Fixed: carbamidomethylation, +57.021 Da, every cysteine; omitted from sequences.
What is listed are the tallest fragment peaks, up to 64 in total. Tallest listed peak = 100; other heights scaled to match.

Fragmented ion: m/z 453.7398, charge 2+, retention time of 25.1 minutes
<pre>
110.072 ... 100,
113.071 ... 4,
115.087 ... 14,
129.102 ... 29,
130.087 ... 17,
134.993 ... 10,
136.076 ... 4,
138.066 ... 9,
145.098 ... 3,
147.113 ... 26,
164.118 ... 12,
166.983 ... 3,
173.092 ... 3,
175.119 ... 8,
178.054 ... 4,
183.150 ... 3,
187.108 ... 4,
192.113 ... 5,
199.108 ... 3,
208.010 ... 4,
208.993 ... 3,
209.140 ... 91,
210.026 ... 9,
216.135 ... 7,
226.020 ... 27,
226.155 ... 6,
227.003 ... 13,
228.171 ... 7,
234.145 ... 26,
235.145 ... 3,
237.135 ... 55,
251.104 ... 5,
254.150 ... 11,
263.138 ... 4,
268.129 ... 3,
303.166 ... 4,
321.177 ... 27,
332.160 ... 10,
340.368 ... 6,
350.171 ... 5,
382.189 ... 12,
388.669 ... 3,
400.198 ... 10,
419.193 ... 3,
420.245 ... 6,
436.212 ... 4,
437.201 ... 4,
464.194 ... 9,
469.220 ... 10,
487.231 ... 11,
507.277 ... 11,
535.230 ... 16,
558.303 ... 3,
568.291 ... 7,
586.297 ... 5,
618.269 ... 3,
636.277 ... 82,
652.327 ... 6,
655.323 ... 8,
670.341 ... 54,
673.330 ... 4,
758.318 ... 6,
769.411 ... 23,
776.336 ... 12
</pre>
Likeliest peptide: HVYSVSSK (0.99)
Mods: none
Chemical formula: C40H63N11O13
Theoretical neutral mass: 905.4607 Da
Explained intensity: 66%
Backbone bonds with an ion: 7 of 7
Measured neutral mass: 905.465 Da
Peak assignments:
<pre>
110.072 ... 100 immonium H,
113.071 ... 4 unknown,
115.087 ... 14 unknown,
129.102 ... 29 y1-H2O,
130.087 ... 17 y1-NH3,
134.993 ... 10 unknown,
136.076 ... 4 immonium Y,
138.066 ... 9 unknown,
145.098 ... 3 unknown,
147.113 ... 26 y1,
164.118 ... 12 unknown,
166.983 ... 3 unknown,
173.092 ... 3 unknown,
175.119 ... 8 unknown,
178.054 ... 4 unknown,
183.150 ... 3 unknown,
187.108 ... 4 internal SV,
192.113 ... 5 unknown,
199.108 ... 3 unknown,
208.010 ... 4 unknown,
208.993 ... 3 unknown,
209.140 ... 91 a2,
210.026 ... 9 unknown,
216.135 ... 7 y2-H2O,
226.020 ... 27 unknown,
226.155 ... 6 unknown,
227.003 ... 13 unknown,
228.171 ... 7 unknown,
234.145 ... 26 y2,
235.145 ... 3 internal VY-CO,
237.135 ... 55 b2,
251.104 ... 5 internal YS,
254.150 ... 11 unknown,
263.138 ... 4 internal VY,
268.129 ... 3 unknown,
303.166 ... 4 y3-H2O,
321.177 ... 27 y3,
332.160 ... 10 internal VYS-H2O,
340.368 ... 6 unknown,
350.171 ... 5 internal VYS,
382.189 ... 12 b3-H2O,
388.669 ... 3 unknown,
400.198 ... 10 b3,
419.193 ... 3 unknown,
420.245 ... 6 y4,
436.212 ... 4 unknown,
437.201 ... 4 internal YSVS,
464.194 ... 9 unknown,
469.220 ... 10 b4-H2O,
487.231 ... 11 b4,
507.277 ... 11 y5,
535.230 ... 16 unknown,
558.303 ... 3 a5,
568.291 ... 7 b5-H2O,
586.297 ... 5 b5,
618.269 ... 3 unknown,
636.277 ... 82 unknown,
652.327 ... 6 y6-H2O,
655.323 ... 8 b6-H2O,
670.341 ... 54 y6,
673.330 ... 4 b6,
758.318 ... 6 unknown,
769.411 ... 23 y7,
776.336 ... 12 unknown
</pre>

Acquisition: Proteins were proteolysed with trypsin. For these measurements the instrument was Q Exactive and fragmentation was done by HCD.